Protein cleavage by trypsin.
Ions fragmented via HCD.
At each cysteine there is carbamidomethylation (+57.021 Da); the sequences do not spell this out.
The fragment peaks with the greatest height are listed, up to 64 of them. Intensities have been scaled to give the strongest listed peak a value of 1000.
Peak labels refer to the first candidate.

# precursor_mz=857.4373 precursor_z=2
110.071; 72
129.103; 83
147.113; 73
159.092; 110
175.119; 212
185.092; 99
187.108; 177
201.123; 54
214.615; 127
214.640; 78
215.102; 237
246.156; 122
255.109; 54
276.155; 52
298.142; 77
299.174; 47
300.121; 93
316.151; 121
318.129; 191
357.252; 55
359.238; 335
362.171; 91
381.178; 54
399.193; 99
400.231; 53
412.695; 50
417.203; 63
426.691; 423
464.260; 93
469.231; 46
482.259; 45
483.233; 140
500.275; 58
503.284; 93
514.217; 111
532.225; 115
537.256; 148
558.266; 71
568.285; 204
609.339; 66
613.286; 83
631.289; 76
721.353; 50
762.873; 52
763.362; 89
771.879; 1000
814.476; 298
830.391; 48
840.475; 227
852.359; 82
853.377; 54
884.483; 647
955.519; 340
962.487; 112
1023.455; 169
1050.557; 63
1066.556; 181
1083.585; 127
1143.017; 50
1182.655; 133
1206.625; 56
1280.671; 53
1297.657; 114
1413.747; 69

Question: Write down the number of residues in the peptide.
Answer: Its length is 16 residues.

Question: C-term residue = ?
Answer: Residue: lysine (K).

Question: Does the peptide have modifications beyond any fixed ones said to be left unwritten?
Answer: No, none.

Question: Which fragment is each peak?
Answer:
129.103: y1-H2O
147.113: y1
187.108: a2
215.102: b2
276.155: y2
298.142: b3-H2O
299.174: int. VQA
300.121: int. TTD-H2O
316.151: b3
318.129: int. TTD
399.193: b4-H2O
417.203: b4
503.284: y4
514.217: b5-H2O
532.225: b5
609.339: int. PNGLNI
613.286: b6-H2O
631.289: b6
830.391: b8
884.483: y8
955.519: y9
1066.556: y10-NH3
1083.585: y10
1182.655: y11
1297.657: y12

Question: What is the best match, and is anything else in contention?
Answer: DVTTDVQAPNGLNIEK - almost certain